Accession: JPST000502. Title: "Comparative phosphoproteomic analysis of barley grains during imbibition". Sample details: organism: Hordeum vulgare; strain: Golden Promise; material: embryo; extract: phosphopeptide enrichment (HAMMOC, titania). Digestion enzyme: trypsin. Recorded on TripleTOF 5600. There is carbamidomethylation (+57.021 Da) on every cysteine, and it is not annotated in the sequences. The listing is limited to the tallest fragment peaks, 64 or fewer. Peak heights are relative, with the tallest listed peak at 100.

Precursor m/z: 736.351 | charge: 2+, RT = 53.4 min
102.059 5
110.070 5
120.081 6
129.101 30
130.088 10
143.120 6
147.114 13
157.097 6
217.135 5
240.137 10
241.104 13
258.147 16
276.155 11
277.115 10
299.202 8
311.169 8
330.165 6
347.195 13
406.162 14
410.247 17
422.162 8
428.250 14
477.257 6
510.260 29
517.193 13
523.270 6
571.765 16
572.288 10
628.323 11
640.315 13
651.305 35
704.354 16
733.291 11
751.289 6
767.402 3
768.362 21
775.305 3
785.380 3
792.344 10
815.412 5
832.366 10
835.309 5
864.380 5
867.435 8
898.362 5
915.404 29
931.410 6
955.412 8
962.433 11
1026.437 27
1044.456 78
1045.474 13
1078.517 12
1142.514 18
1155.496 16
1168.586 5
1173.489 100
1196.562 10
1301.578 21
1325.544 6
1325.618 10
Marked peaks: [(147.114, "y1 +K"), (276.155, "y2 +E"), (347.195, "y3 +A"), (510.260, "y4 +Y"), (915.404, "y7 +FEE"), (1044.456, "y8 +E"), (1173.489, "y9 +E"), (1301.578, "y10 +K"), (651.305, "y10++"), (299.202, "b3 +GLK"), (428.250, "b4 +E"), (704.354, "b6 +EF"), (962.433, "b8 +EE"), (1196.562, "b10 +YA"), (129.101, "y1-H2O"), (130.088, "y1-NH3"), (258.147, "y2-H2O"), (330.165, "y3-NH3"), (1026.437, "y8-H2O"), (1155.496, "y9-H2O"), (410.247, "b4-H2O"), (143.120, "a2"), (277.115, "internal EF"), (406.162, "internal EEF"), (120.081, "imm. F")]
Ranking:
* GLKEEFEEYAEK [confident]
Modifications: none; Calculated monoisotopic mass: 1470.6878 Da; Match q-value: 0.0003